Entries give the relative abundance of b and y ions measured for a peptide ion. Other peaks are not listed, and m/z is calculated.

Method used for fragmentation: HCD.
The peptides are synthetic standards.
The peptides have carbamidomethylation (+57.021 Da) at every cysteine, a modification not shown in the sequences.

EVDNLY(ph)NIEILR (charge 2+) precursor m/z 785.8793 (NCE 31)
175.12 22 y1
229.12 6 b2
288.20 29 y2
344.15 3 b3
401.29 29 y3
458.19 5 b4
530.33 47 y4
557.29 9 y8++
571.27 6 b5
614.31 1 y9++
643.41 20 y5
757.46 52 y6
1000.49 100 y7
1113.57 31 y8
1227.61 19 y9
1342.64 25 y10

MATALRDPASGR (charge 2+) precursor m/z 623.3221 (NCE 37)
175.12 12 y1
203.08 10 b2
232.14 2 y2
304.13 6 b3
319.17 2 y3
375.17 3 b4
436.24 2 y8++
487.26 100 y5
488.25 16 b5
522.28 2 y10++
602.29 6 y6
644.35 5 b6
759.38 50 b7
927.47 2 b9
1014.50 1 b10
1071.53 3 b11

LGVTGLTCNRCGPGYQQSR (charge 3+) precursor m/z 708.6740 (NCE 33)
171.11 13 b2
175.12 6 y1
262.15 2 y2
270.18 5 b3
371.23 4 b4
390.21 2 y3
428.25 3 b5
518.27 3 y4
604.78 2 y10++
661.80 8 y11++
681.33 2 y5
738.35 3 y6
741.82 17 y12++
792.34 55 y13++
835.41 8 y7
848.89 20 y14++
877.40 84 y15++
892.43 7 y8
927.92 100 y16++
977.45 12 y17++
1005.97 41 y18++
1052.46 6 y9

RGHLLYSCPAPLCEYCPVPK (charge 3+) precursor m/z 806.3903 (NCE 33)
147.11 19 y1
232.64 7 b4++
244.17 100 y2
289.18 18 b5++
351.19 12 b3
370.71 30 b6++
414.23 14 b7++
464.27 30 b4
494.25 36 b8++
542.77 11 b9++
577.36 54 b5
578.29 13 b10++
600.32 17 y5
631.80 17 y10++
740.42 29 b6
763.38 17 y6
827.45 29 b7
892.42 23 y7
987.48 63 b8
1052.45 38 y8
1155.57 48 b10
1165.54 19 y9
1262.59 77 y10
1430.68 5 y12